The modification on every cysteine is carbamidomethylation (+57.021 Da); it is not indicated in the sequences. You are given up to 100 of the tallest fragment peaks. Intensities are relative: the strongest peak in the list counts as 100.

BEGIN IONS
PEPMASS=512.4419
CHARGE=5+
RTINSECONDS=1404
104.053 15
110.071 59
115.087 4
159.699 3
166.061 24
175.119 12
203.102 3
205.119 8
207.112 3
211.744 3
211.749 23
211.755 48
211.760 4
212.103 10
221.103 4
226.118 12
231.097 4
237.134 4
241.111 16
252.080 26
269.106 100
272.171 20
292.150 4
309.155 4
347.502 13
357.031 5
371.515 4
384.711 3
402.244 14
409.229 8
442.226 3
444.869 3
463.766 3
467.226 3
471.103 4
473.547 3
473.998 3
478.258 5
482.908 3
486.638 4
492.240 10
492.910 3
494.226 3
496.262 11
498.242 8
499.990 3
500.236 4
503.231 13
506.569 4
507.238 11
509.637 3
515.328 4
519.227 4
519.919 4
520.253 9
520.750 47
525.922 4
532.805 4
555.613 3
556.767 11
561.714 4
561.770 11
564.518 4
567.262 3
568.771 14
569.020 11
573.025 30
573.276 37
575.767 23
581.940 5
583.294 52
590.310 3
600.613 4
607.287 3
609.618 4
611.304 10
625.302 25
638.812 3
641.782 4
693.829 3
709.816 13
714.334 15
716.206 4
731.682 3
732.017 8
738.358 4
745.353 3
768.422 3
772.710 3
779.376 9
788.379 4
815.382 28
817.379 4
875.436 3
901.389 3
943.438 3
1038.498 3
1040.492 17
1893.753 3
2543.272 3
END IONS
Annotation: 175.119: y(1), 272.171: y(2), 409.229: y(3), 205.119: y(3)(2+), 496.262: y(4), 583.294: y(5), 292.150: y(5)(2+), 714.334: y(6), 815.382: y(7), 943.438: y(8), 1040.492: y(9), 520.750: y(9)(2+), 347.502: y(9)(3+), 638.812: y(11)(2+), 269.106: b(2), 709.816: b(12)(2+), 473.547: b(12)(3+), 506.569: b(13)(3+), 561.770: y(10)-17(2+), 241.111: a(2), 212.103: int. PN, 226.118: int. PQ, 237.134: int. HV, 104.053: imm M, 110.071: imm H
Ranking:
  MHPNYGHGHHIHVPQTMSSHPR as its M+1 isotope: very likely
Chemical formula: C110H161N39O29S2 | Monoisotopic mass: 2556.1764 Da | Bonds covered: 12 of 21 | Source protein: E3 ubiquitin-protein ligase Arkadia (RNF111, Q6ZNA4) | Location: 779-800 | Taxon: Homo sapiens

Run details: Sample organism: Homo sapiens. U2OS cells expressing lysine-deficient SUMO (K0-SUMO); SUMO-conjugated proteins purified, digested with Lys-C, SUMO-modified peptides enriched, measured unfractionated and in fractions F0-F6 on a Q Exactive HF. Conditions of this sample: strain: U2OS; material: cells; extract: SUMO-modified peptides enriched; method: Q Exactive HF, unfractionated; fraction: unfractionated. Acquired with HCD fragmentation.